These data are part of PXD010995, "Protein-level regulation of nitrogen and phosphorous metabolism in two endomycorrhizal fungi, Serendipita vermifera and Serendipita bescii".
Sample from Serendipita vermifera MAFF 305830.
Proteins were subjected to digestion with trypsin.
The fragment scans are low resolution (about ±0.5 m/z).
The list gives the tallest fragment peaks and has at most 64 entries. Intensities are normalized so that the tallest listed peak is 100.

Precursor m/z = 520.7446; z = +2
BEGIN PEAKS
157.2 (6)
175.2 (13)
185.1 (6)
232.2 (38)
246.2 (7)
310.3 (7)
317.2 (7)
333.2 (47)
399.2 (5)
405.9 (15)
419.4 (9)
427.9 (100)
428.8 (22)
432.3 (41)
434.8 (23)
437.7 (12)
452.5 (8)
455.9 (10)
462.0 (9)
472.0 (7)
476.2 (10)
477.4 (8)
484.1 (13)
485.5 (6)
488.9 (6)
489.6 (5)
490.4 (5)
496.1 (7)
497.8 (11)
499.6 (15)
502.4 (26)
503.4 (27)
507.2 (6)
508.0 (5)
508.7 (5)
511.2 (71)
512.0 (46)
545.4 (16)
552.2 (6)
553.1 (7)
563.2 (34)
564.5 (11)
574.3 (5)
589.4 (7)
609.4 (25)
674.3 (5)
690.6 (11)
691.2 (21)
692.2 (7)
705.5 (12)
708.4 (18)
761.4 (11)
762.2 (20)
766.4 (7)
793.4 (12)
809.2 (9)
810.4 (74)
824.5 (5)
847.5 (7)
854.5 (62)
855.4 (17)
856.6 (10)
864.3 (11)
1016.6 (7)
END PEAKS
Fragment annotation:
y1-H2O 157.2
y1 175.2
y2 232.2
y3 333.2
y4 432.3
y7^2 434.8
b4 496.1
y5 545.4
b5 609.4
y6 705.5
b6 708.4
b7 809.2
Matches:
1. GDYC(+57.02)LVTGR, 0.99
Calculated mass: 1039.4757 Da
Precursor mass error: -1.0 ppm
Backbone bonds with an ion: 7 of 8
Neutral mass: 1039.475 Da